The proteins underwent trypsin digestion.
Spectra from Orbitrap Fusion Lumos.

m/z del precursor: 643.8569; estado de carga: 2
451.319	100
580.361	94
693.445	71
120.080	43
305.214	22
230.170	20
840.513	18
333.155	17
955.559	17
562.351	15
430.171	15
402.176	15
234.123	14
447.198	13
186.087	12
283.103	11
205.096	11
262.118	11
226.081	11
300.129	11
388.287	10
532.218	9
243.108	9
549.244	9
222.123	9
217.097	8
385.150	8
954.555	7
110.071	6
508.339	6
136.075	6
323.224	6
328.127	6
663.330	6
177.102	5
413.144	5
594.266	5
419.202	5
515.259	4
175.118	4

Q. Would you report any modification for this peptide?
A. Yes, record a TMTpro tag on K8.

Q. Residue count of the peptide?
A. It has 8 residues.

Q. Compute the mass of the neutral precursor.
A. In daltons, 1285.699, from (m/z − 1.00728) × 2.

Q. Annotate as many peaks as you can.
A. 451.32 y1 +K[+304.2071]; 580.36 y2 +E; 693.45 y3 +L; 840.51 y4 +F; 954.56 y5 +N; 205.10 b2 +FG; 333.16 b3 +Q; 447.20 b4 +N; 594.27 b5 +F; 562.35 y2-H2O; 430.17 b4-NH3; 177.10 a2; 419.20 a4; 186.09 int GQ; 234.12 int NF-CO; 243.11 int QN; 262.12 int NF; 300.13 int GQN; 120.08 imm. F; 305.21 intact tag

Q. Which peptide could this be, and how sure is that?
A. FGQNFLEK[+304.2071]
Assignment confidence: 0.99

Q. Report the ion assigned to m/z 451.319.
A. Assignment for m/z 451.319: y1, i.e. the last residue (K), charge 1+.

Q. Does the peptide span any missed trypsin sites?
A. The peptide contains none.

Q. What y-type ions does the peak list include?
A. y1, y2, y3, y4 and y5.